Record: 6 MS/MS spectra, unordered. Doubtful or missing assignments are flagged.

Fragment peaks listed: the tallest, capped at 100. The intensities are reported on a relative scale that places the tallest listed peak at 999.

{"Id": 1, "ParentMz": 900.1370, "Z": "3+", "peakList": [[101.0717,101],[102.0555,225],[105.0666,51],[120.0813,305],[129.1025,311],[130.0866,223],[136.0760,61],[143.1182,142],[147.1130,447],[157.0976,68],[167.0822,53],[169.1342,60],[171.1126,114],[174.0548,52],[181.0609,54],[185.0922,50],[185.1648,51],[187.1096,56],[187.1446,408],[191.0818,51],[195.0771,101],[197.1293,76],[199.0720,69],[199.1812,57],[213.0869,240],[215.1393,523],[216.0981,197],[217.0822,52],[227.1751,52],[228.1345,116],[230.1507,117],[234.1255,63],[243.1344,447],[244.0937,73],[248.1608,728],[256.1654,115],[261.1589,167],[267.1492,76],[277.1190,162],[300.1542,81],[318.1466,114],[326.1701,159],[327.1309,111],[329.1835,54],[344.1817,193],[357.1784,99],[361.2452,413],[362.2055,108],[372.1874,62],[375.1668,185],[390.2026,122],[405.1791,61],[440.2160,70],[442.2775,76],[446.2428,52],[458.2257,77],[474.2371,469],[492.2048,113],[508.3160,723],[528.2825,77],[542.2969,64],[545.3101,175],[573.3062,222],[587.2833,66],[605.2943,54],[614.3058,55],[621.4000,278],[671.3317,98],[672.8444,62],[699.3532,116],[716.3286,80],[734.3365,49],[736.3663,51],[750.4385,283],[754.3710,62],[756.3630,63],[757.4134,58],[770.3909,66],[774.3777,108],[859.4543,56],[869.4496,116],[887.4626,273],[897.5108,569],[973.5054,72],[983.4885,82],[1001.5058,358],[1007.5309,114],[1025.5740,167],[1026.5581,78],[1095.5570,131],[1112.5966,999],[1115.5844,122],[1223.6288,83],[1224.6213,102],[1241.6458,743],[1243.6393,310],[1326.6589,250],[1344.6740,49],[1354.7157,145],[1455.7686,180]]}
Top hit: VGVW[Dioxidation]VGSGIGGLETLESQFEIFLTK 0.90
Source protein: 3-oxoacyl-[acyl-carrier-protein] synthase 2 (fabF, O34340)
Order not fixed by the main ion series: V1-G2, G6-G8, L12-E13
Identified fragments: 147.1130 [y1 +K]; 248.1608 [y2 +T]; 361.2452 [y3 +L]; 508.3160 [y4 +F]; 621.4000 [y5 +I]; 750.4385 [y6 +E]; 897.5108 [y7 +F]; 1025.5740 [y8 +Q]; 1112.5966 [y9 +S]; 1241.6458 [y10 +E]; 1354.7157 [y11 +L]; 1455.7686 [y12 +T]; 157.0976 [b2 +VG]; 256.1654 [b3 +V]; 474.2371 [b4 +W[Dioxidation]]; 573.3062 [b5 +V]; 774.3777 [b8 +GSG]; 887.4626 [b9 +I]; 1001.5058 [b11 +GG]; 1243.6393 [b13 +LE]; 1344.6740 [b14 +T]; 130.0866 [y1-NH3]; 230.1507 [y2-H2O]; 1095.5570 [y9-NH3]; 1223.6288 [y10-H2O]; 1224.6213 [y10-NH3]; 699.3532 [b7-H2O]; 756.3630 [b8-H2O]; 869.4496 [b9-H2O]; 983.4885 [b11-H2O]; 1326.6589 [b14-H2O]; 129.1025 [a2]; 446.2428 [a4]; 545.3101 [a5]; 973.5054 [a11]; 143.1182 [internal GI-CO]; 171.1126 [internal GI]; 187.1446 [internal TL-CO]; 197.1293 [internal TL-H2O]; 199.0720 [internal ES-H2O]; 215.1393 [internal TL]; 216.0981 [internal SQ]; 217.0822 [internal ES]; 228.1345 [internal GIG]; 243.1344 [internal LE]; 261.1589 [internal IF]; 277.1190 [internal FE]; 300.1542 [internal GLE]; 318.1466 [internal VW[Dioxidation]]; 326.1701 [internal LET-H2O]; 344.1817 [internal LET]; 357.1784 [internal GGLE]; 362.2055 [internal FLT]; 375.1668 [internal GVW[Dioxidation]]; 390.2026 [internal FEI]; 405.1791 [internal QFE]; 458.2257 [internal LESQ]; 101.0717 [Q immonium]; 102.0555 [E immonium]; 120.0813 [F immonium]

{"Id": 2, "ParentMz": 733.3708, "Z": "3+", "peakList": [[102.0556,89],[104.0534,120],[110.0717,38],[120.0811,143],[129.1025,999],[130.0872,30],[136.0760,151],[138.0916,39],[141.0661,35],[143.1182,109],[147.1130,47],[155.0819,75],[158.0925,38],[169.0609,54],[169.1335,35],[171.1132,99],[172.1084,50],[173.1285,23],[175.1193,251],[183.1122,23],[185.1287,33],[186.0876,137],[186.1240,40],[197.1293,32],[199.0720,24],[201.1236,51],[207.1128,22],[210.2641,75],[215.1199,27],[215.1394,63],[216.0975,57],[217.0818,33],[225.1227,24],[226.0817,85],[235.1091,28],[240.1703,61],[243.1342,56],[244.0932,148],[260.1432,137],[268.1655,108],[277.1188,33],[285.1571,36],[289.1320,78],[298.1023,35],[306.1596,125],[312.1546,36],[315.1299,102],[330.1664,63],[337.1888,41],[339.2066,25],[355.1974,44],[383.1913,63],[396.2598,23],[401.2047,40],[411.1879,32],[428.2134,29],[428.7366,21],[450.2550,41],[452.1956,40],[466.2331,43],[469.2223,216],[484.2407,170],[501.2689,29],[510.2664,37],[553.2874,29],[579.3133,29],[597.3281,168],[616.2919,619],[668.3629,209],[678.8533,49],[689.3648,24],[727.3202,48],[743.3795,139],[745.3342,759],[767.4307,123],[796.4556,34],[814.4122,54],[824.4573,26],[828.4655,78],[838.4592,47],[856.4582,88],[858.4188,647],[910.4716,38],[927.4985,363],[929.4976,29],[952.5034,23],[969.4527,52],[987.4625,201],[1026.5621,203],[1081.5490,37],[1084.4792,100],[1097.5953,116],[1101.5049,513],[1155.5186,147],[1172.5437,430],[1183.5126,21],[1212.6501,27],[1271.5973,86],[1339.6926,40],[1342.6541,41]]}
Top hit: MKPGISEIAVANELEFYMR 0.98
Source protein: Uncharacterized peptidase YqhT (yqhT, P54518)
Order not fixed by the main ion series: M1-K2, P3-E7
Identified fragments: 175.1193 [y1 +R]; 306.1596 [y2 +M]; 469.2223 [y3 +Y]; 616.2919 [y4 +F]; 745.3342 [y5 +E]; 858.4188 [y6 +L]; 987.4625 [y7 +E]; 1101.5049 [y8 +N]; 1172.5437 [y9 +A]; 1342.6541 [y11 +AV]; 260.1432 [b2 +MK]; 743.3795 [b7]; 856.4582 [b8 +I]; 428.7366 [b8(2+)]; 927.4985 [b9 +A]; 1026.5621 [b10 +V]; 1097.5953 [b11 +A]; 158.0925 [y1-NH3]; 289.1320 [y2-NH3]; 452.1956 [y3-NH3]; 727.3202 [y5-H2O]; 969.4527 [y7-H2O]; 1084.4792 [y8-NH3]; 1155.5186 [y9-NH3]; 910.4716 [b9-NH3]; 828.4655 [a8]; 143.1182 [internal GI-CO]; 155.0819 [internal PG]; 171.1132 [internal GI]; 173.1285 [internal IS-CO]; 183.1122 [internal IS-H2O]; 185.1287 [internal IA]; 186.0876 [internal AN]; 199.0720 [internal SE-H2O]; 201.1236 [internal IS]; 215.1394 [internal EI-CO]; 216.0975 [internal NE-CO]; 217.0818 [internal SE]; 225.1227 [internal EI-H2O]; 226.0817 [internal NE-H2O]; 243.1342 [internal EI]; 244.0932 [internal NE]; 268.1655 [internal PGI]; 277.1188 [internal EF]; 285.1571 [internal VAN]; 312.1546 [internal ISE-H2O]; 315.1299 [internal ANE]; 330.1664 [internal ISE]; 355.1974 [internal PGIS]; 396.2598 [internal KPGI]; 401.2047 [internal SEIA]; 428.2134 [internal ANEL]; 484.2407 [internal PGISE]; 597.3281 [internal PGISEI]; 102.0556 [E immonium]; 104.0534 [M immonium]; 120.0811 [F immonium]; 136.0760 [Y immonium]

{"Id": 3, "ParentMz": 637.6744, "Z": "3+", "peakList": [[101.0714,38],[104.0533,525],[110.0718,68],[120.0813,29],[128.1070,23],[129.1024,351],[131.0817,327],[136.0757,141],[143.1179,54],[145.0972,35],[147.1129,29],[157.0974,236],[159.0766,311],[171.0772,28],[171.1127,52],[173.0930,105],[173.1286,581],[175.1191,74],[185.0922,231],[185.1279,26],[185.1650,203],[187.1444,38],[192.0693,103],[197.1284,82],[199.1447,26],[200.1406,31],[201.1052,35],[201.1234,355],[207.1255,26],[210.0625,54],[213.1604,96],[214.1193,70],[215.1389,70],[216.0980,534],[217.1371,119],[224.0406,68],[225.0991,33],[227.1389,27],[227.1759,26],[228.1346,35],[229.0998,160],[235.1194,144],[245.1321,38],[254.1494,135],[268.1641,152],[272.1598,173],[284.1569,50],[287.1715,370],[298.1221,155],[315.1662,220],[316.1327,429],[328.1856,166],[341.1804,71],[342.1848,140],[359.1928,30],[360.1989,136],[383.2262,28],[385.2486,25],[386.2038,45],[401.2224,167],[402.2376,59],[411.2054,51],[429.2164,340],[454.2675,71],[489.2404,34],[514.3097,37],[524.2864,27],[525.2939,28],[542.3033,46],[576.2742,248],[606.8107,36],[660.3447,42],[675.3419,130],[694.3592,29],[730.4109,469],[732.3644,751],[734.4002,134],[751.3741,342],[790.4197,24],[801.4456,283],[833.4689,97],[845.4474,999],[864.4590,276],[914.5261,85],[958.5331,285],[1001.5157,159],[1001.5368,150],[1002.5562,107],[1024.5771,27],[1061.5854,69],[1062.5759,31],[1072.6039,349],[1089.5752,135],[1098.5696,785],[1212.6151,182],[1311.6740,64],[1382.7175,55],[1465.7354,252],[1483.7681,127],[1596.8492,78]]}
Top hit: SAGVITAVNPHLGYE[Methyl]AAAR 0.85
Source protein: Aspartate ammonia-lyase (ansB, P26899)
Order not fixed by the main ion series: S1-A2, Y14-A18
Identified fragments: 175.1191 [y1 +R]; 694.3592 [y6]; 751.3741 [y7 +G]; 864.4590 [y8 +L]; 1001.5157 [y9 +H]; 1098.5696 [y10 +P]; 1212.6151 [y11 +N]; 606.8107 [y11(2+)]; 1311.6740 [y12 +V]; 1382.7175 [y13 +A]; 1483.7681 [y14 +T]; 1596.8492 [y15 +I]; 159.0766 [b2 +SA]; 216.0980 [b3 +G]; 315.1662 [b4 +V]; 524.2864 [b11(2+)]; 790.4197 [y15-NH3(2+)]; 131.0817 [a2]; 287.1715 [a4]; 214.1193 [internal AAA]; 228.1346 [internal AGV]; 254.1494 [internal TAV-H2O]; 272.1598 [internal TAV]; 386.2038 [internal TAVN]; 110.0718 [H immonium]; 136.0757 [Y immonium]

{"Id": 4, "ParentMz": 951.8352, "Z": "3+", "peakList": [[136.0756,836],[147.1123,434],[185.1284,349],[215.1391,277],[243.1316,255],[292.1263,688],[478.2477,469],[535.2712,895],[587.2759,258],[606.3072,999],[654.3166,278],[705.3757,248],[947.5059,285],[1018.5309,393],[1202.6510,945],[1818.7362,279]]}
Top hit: ELYQATAIYSANAAAIAIAEIVAGSE[Methyl]TK 0.40
Identified fragments: 147.1123 [y1 +K]; 478.2477 [y4 +SE[Methyl]T]; 535.2712 [y5 +G]; 606.3072 [y6 +A]; 705.3757 [y7 +V]; 947.5059 [y9 +EI]; 1018.5309 [y10 +A]; 1202.6510 [y12 +AI]; 243.1316 [b2 +EL]; 587.2759 [b5-H2O]; 215.1391 [a2]; 185.1284 [internal AI]; 292.1263 [internal YQ]; 136.0756 [Y immonium]

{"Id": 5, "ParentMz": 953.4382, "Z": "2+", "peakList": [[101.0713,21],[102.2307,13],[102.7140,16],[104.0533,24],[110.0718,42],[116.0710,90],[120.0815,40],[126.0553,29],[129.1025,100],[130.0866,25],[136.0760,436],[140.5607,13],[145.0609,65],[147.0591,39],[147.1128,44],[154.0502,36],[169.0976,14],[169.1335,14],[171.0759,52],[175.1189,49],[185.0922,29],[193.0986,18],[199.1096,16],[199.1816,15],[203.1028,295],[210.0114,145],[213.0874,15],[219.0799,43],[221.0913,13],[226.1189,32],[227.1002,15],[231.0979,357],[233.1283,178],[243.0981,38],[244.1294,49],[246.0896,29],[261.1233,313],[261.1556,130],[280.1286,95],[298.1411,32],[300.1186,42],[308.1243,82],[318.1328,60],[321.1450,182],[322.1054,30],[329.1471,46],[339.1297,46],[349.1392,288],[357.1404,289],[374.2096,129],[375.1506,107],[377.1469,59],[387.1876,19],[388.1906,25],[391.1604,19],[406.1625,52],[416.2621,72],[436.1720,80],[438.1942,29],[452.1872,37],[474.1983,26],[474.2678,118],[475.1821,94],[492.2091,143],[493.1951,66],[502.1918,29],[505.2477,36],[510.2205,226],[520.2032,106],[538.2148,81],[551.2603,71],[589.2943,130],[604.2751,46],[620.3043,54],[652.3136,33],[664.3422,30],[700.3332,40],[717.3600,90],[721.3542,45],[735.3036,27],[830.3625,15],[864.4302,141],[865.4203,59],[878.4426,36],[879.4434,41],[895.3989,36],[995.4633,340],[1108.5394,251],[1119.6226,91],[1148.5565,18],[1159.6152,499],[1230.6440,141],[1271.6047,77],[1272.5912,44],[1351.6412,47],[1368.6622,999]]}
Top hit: SE[Methyl]SGYPYIMFQDNVNK 0.90
Source protein: Ribonucleoside-diphosphate reductase subunit alpha (nrdE, P50620)
Order not fixed by the main ion series: S1-E2, M9-F10, N13-V14
Identified fragments: 147.1128 [y1 +K]; 261.1556 [y2 +N]; 474.2678 [y4 +NV]; 589.2943 [y5 +D]; 717.3600 [y6 +Q]; 995.4633 [y8 +MF]; 1108.5394 [y9 +I]; 1271.6047 [y10 +Y]; 1368.6622 [y11 +P]; 231.0979 [b2 +SE[Methyl]]; 318.1328 [b3 +S]; 375.1506 [b4 +G]; 538.2148 [b5 +Y]; 129.1025 [y1-H2O]; 130.0866 [y1-NH3]; 244.1294 [y2-NH3]; 700.3332 [y6-NH3]; 1351.6412 [y11-NH3]; 213.0874 [b2-H2O]; 300.1186 [b3-H2O]; 357.1404 [b4-H2O]; 520.2032 [b5-H2O]; 203.1028 [a2]; 510.2205 [a5]; 145.0609 [internal SG]; 193.0986 [internal GY-CO]; 221.0913 [internal GY]; 233.1283 [internal YP-CO]; 261.1233 [internal YP]; 308.1243 [internal SGY]; 329.1471 [internal DNV]; 374.2096 [internal PYI]; 391.1604 [internal FQD]; 505.2477 [internal PYIM]; 652.3136 [internal PYIMF]; 101.0713 [Q immonium]; 104.0533 [M immonium]; 120.0815 [F immonium]; 136.0760 [Y immonium]

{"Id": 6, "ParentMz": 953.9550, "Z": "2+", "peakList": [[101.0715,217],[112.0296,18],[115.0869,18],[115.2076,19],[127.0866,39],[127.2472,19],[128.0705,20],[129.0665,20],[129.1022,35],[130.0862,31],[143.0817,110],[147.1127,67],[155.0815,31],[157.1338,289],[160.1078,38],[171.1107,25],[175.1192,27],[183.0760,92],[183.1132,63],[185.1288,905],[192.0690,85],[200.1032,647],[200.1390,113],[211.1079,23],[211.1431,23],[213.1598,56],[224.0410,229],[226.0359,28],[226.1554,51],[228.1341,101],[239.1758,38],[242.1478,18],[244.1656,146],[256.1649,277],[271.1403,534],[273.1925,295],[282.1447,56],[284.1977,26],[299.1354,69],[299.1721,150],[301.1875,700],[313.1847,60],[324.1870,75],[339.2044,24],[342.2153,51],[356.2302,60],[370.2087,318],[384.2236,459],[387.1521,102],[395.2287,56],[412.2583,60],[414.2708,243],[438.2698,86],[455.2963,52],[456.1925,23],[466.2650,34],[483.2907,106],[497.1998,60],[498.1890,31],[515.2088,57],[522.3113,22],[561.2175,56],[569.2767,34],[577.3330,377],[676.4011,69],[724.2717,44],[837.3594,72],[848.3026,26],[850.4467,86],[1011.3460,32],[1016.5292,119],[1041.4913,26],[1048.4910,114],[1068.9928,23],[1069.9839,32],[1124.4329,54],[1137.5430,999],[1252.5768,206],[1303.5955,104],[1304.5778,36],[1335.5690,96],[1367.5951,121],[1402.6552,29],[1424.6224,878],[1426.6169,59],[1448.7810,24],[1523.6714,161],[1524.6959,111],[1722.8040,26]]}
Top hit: IAAQVGDDP[+15.9949]C[+71.0371]C[+71.0371]VYIGPK 0.40
Identified fragments: 147.1127 [y1 +K]; 244.1656 [y2 +P]; 301.1875 [y3 +G]; 414.2708 [y4 +I]; 577.3330 [y5 +Y]; 676.4011 [y6 +V]; 850.4467 [y7 +C[+71.0371]]; 1137.5430 [y9 +P[+15.9949]C[+71.0371]]; 569.2767 [y9(2+)]; 1252.5768 [y10 +D]; 1367.5951 [y11 +D]; 1424.6224 [y12 +G]; 1523.6714 [y13 +V]; 1722.8040 [y15 +AQ]; 185.1288 [b2 +IA]; 256.1649 [b3 +A]; 384.2236 [b4 +Q]; 483.2907 [b5 +V]; 129.1022 [y1-H2O]; 130.0862 [y1-NH3]; 226.1554 [y2-H2O]; 466.2650 [b5-NH3]; 157.1338 [a2]; 356.2302 [a4]; 455.2963 [a5]; 115.0869 [internal AA-CO]; 127.0866 [internal GP-CO]; 143.0817 [internal AA]; 155.0815 [internal GP]; 171.1107 [internal IG]; 200.1032 [internal AQ]; 200.1390 [internal QV-CO]; 228.1341 [internal QV]; 271.1403 [internal AAQ]; 299.1721 [internal AQV]; 370.2087 [internal AAQV]; 387.1521 [internal VGDD]; 561.2175 [internal P[+15.9949]C[+71.0371]C[+71.0371]V]; 837.3594 [internal P[+15.9949]C[+71.0371]C[+71.0371]VYI]; 101.0715 [Q immonium]

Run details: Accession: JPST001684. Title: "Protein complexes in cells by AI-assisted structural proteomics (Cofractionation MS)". The sample under study is from Bacillus subtilis subsp. subtilis str. 168. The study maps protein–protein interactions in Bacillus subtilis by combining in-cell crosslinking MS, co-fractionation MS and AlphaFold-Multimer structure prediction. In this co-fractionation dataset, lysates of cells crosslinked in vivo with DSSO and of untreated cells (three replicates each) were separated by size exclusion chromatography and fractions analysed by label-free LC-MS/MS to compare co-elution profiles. Protease: trypsin. The data come from Q Exactive.